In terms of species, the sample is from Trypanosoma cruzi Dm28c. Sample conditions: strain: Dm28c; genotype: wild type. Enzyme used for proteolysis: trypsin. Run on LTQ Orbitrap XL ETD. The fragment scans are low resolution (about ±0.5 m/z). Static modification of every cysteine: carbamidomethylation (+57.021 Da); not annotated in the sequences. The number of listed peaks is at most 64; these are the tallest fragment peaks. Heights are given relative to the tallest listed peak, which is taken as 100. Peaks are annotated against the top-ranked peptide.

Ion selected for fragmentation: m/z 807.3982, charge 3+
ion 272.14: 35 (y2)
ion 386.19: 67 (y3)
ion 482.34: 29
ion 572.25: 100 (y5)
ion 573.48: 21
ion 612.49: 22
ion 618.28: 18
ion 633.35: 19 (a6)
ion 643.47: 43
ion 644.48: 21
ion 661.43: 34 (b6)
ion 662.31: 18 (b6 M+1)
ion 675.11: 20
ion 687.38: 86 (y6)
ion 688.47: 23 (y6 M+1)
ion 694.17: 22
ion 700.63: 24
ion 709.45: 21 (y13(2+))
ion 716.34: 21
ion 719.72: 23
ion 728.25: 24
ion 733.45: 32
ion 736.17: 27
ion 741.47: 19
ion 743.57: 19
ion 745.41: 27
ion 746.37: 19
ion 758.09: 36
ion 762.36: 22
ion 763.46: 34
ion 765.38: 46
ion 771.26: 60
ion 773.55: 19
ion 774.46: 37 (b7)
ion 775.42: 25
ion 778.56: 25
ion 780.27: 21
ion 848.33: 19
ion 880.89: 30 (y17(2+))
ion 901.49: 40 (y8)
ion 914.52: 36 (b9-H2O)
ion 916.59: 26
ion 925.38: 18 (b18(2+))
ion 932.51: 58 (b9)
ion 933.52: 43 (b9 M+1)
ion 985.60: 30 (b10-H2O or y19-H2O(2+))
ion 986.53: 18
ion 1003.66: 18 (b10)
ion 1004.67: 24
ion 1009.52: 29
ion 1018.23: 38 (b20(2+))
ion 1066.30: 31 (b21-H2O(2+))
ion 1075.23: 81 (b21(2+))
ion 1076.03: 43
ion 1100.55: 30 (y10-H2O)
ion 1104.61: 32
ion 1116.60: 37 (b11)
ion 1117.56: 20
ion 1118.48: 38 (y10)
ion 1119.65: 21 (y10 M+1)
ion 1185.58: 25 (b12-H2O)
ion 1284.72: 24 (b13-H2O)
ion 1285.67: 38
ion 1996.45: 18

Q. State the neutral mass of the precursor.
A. Multiplying (m/z − 1.00728) by 3 gives a neutral mass of 2419.173 Da.

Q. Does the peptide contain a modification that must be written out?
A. Yes, this peptide carries oxidation on M4.

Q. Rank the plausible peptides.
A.
  SVVM(+15.99)EVLGTALSVGCTIDGENPR, almost certain

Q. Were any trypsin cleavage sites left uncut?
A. No.

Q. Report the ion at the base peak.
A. The ion y5 accounts for m/z 572.25: the last 5 residues (GENPR), charge 1+.

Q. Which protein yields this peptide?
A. Putative 60S ribosomal protein L12 (C3747_1g62, A0A2V2XPH2), residues 127 to 149; the same sequence is also encoded elsewhere (other genes: 2).